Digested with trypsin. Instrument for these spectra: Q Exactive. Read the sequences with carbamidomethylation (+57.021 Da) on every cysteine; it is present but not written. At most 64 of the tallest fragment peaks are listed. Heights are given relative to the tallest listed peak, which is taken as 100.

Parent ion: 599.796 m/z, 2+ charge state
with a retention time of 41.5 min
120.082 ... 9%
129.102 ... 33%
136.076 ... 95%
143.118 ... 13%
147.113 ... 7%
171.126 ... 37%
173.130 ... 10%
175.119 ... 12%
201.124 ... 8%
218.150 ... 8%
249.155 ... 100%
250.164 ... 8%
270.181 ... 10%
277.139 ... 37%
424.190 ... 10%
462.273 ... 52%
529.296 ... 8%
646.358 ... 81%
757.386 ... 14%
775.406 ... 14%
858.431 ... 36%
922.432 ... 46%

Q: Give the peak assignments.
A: y1 +K at 147.113; y2 +A at 218.150; y4 +PF at 462.273; y6 +PS at 646.358; y7 +E at 775.406; y8 +M[+15.9949] at 922.432; b3 +YIM[+15.9949] at 424.190; y1-18 at 129.102; y2-17 at 201.124; y7-18 at 757.386; imm F at 120.082; imm Y at 136.076

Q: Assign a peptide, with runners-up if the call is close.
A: YIM[+15.9949]EPSPFAK - 99%

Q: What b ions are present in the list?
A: b3.

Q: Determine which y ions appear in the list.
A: y1, y2, y4, y6, y7 and y8.

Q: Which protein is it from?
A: Protein-L-isoaspartate O-methyltransferase (BruAb1_0953, Q57DG9), residues 65 to 74.